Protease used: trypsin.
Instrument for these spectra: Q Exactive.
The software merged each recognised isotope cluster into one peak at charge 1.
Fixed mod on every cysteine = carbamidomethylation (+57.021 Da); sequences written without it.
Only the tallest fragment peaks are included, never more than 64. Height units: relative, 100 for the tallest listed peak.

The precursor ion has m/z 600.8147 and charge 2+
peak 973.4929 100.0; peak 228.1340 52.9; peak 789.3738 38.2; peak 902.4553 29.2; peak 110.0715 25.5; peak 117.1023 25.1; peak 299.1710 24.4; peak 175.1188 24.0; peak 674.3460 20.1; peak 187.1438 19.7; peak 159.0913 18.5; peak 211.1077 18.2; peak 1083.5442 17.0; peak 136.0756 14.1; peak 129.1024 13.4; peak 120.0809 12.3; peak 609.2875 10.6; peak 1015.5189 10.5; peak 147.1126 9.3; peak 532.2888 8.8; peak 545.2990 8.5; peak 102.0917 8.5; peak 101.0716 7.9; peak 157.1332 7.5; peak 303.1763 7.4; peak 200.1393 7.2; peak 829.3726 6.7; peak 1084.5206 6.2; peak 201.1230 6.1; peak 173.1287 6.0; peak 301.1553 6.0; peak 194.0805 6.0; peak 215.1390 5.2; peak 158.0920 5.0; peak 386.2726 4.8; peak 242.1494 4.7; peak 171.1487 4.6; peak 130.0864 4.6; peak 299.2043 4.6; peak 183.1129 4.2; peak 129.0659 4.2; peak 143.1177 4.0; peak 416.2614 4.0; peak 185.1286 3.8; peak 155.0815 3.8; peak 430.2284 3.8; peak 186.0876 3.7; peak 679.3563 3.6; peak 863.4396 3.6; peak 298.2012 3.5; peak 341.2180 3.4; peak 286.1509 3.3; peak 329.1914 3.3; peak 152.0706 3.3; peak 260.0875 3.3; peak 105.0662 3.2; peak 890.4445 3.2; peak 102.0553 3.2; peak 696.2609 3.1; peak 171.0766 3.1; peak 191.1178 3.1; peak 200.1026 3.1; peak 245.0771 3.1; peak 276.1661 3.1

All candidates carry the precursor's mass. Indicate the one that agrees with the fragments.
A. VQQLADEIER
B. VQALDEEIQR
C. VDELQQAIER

Choice B, VQALDEEIQR.

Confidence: 0.99
Peak annotations: imm(Q) 101.07, imm(E) 102.06, int. AL-CO 157.13, y1-NH3 158.09, y1 175.12, int. AL 185.13, int. QA 200.10, a2 200.14, b2-NH3 211.11, b2 228.13, int. IQ 242.15, int. DE 245.08, y2-NH3 286.15, b3 299.17, y2 303.18, y3 416.26, y4 545.30, y5 674.35, y6 789.37, y7 902.46, y8 973.49, y9-H2O 1083.54, y9-NH3 1084.52